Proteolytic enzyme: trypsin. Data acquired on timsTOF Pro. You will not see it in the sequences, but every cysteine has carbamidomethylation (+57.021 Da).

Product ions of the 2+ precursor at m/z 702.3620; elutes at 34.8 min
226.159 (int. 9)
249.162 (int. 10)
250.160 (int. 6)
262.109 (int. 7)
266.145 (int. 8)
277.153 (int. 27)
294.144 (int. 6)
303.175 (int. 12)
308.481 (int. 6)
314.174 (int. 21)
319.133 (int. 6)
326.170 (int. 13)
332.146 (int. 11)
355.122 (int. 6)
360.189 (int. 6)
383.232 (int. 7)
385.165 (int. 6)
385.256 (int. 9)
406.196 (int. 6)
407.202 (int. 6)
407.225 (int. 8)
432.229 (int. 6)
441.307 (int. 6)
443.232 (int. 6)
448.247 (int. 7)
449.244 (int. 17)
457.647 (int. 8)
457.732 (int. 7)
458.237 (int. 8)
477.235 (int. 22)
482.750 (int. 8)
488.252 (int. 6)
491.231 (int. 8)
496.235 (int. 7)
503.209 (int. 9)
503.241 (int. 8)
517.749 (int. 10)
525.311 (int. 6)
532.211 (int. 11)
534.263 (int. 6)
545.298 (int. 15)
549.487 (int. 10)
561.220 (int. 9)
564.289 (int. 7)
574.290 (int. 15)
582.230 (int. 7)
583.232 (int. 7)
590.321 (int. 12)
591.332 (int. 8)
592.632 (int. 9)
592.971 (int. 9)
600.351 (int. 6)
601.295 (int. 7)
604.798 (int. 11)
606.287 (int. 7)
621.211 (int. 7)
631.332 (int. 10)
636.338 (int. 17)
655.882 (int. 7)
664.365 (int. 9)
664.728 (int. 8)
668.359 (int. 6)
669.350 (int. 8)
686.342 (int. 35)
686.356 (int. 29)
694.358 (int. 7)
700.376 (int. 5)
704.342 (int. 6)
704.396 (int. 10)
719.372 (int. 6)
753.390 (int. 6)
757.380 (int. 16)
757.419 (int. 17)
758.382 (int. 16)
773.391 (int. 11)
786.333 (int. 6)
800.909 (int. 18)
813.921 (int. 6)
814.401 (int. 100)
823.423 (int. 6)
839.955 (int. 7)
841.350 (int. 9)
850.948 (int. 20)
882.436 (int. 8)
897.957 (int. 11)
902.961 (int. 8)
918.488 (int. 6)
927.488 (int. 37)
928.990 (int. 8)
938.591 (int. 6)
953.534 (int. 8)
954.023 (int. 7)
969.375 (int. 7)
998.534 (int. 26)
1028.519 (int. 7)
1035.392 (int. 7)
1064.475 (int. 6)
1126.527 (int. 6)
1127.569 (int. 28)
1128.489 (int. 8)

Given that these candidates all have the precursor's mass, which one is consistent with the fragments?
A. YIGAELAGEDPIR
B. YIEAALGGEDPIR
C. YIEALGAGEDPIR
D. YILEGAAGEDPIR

C, i.e. YIEALGAGEDPIR. A count of matched b and y ions gives 7 for A, 9 for B, 12 for C and 7 for D.

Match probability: 99%
Fragment ions:
249.16  a2
277.15  b2
326.17  internal DPI
385.26  y3
406.20  b3
477.24  b4
564.29  y11(2+)
590.32  b5
686.34  y6
700.38  b7-18
757.38  y7
814.40  y8
927.49  y9
998.53  y10
1127.57  y11